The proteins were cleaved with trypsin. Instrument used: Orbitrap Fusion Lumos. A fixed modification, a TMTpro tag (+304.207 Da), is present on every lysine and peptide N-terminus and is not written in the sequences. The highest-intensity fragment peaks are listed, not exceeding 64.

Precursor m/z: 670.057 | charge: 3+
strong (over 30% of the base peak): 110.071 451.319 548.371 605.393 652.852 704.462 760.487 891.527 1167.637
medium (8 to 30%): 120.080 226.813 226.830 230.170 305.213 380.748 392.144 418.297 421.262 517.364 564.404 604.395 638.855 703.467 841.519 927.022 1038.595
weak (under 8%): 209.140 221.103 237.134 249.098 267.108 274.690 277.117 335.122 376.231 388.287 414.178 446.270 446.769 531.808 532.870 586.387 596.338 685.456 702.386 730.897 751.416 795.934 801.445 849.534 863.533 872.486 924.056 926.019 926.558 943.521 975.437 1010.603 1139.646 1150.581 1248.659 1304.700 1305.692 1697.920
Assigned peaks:
y1 451.319
y2 548.371
y2++ 274.690
y3 605.393
y4 704.462
y5 841.519
y5++ 421.262
y8 1248.659
y9 1305.692
y12++ 795.934
b1 418.297
b2 517.364
b3 604.395
b4 703.467
b5 760.487
b6 891.527
b7 1038.595
b8 1167.637
b9 1304.700
b9++ 652.852
b10++ 702.386
b11++ 730.897
b3-H2O 586.387
b4-H2O 685.456
a6 863.533
a7 1010.603
a8 1139.646
int. HV-CO 209.140
int. HV 237.134
int. EH-H2O 249.098
int. EH 267.108
int. FE 277.117
int. FEH 414.178
Imm-H 110.071
Imm-F 120.080
whole tag 305.213
Call: IVSVGMFEHVGPK
Confidence: 99%
Close rivals: none
Mods: only the fixed ones; Theoretical neutral mass: 2007.1472 Da; Share of listed intensity explained: 79%; Cleavages seen: 12 of 12; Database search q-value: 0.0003; Measured neutral mass: 2007.149 Da; Order not shown by the fragments: none